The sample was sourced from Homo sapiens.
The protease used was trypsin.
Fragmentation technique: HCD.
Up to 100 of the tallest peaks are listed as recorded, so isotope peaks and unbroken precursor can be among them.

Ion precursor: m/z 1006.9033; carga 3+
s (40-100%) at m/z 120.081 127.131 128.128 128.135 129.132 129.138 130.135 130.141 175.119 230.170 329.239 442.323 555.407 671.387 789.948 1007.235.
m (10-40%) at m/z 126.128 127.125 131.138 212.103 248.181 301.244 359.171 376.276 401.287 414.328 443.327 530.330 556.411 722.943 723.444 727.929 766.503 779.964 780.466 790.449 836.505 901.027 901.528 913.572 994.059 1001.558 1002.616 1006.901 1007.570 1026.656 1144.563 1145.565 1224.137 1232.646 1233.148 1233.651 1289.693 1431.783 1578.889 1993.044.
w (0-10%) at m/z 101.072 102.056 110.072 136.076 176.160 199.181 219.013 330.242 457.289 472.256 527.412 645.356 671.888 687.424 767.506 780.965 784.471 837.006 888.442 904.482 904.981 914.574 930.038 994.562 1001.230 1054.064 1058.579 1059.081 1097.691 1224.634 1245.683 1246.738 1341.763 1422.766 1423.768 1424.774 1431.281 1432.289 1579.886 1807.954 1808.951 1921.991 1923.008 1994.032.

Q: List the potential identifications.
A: [+229.1629]-VILPNFLANGGDGFQMIK[+229.1629]DELLR, confident

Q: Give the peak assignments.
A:
101.072  immonium Q
102.056  immonium E
120.081  immonium F
126.128  reporter ion
127.125  reporter ion
127.131  reporter ion
128.128  reporter ion
128.135  reporter ion
129.132  reporter ion
129.138  reporter ion
130.135  reporter ion
130.141  reporter ion
131.138  reporter ion
175.119  y1
212.103  internal PN
230.170  whole tag
301.244  a1
329.239  b1
330.242  b1 13C
359.171  internal PNF
401.287  y3
414.328  a2
442.323  b2
443.327  b2 13C
472.256  internal LPNF
527.412  a3
530.330  y4
555.407  b3
556.411  b3 13C
645.356  y5
766.503  b5
767.506  b5 13C
789.948  y11++
790.449  y11++ 13C
904.482  y14++
904.981  y14++ 13C
913.572  b6
914.574  b6 13C
1001.230  parent-NH3+++
1001.558  parent-NH3+++ 13C
1002.616  y6
1006.901  parent+++
1007.235  parent+++ 13C
1007.570  parent+++ 13C2
1026.656  b7
1097.691  b8
1224.137  y20-NH3++
1224.634  y20-NH3++ 13C
1232.646  y20++
1233.148  y20++ 13C
1233.651  y20++ 13C2
1246.738  y8
1423.768  b12-NH3
1424.774  b12-NH3 13C
1578.889  y11
1579.886  y11 13C
1807.954  y14
1808.951  y14 13C
1921.991  y15
1923.008  y15 13C
1993.044  y16
1994.032  y16 13C

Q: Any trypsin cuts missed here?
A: The peptide has 1, after K18.

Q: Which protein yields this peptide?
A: 5'-nucleotidase (NT5E, P21589), residues 495 to 517.

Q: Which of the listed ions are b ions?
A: b1, b2, b3, b5, b6, b7 and b8.

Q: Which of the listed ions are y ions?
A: y1, y3, y4, y5, y6, y8, y11, y14, y15, y16 and y20.